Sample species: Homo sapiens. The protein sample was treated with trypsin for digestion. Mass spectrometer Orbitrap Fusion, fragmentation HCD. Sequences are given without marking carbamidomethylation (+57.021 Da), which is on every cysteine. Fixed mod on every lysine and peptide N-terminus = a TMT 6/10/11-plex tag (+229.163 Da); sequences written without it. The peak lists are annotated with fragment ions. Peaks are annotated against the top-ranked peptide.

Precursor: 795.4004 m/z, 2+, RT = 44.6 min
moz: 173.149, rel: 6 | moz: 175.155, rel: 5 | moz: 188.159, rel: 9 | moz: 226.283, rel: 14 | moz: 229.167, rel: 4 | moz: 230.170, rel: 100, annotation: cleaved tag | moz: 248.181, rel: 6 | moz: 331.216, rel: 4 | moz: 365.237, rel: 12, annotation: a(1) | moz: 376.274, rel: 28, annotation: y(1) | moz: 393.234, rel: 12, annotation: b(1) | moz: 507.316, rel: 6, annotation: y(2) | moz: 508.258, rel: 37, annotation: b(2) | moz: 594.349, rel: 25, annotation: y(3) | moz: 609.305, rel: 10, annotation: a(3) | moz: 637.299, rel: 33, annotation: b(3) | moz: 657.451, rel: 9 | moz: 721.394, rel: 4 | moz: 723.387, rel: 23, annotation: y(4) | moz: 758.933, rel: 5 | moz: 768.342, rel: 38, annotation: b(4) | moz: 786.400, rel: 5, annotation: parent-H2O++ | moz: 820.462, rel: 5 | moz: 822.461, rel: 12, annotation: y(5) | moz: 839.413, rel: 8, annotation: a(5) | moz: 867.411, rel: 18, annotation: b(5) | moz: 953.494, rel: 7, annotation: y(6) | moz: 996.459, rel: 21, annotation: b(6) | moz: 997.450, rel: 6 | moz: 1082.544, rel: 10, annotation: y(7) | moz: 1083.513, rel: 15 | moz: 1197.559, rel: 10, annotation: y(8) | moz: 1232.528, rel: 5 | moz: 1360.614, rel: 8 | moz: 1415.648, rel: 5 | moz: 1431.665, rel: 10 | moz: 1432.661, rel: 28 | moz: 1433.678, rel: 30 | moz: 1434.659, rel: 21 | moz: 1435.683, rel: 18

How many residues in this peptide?
9 residues.

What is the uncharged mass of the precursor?
The expression (m/z − 1.00728) × 2 evaluates to 1588.786 Da.

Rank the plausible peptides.
- YDEMVESMK (confidence 0.99)

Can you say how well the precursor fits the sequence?
The error is -1.3 ppm, given a calculated m/z of 795.4014.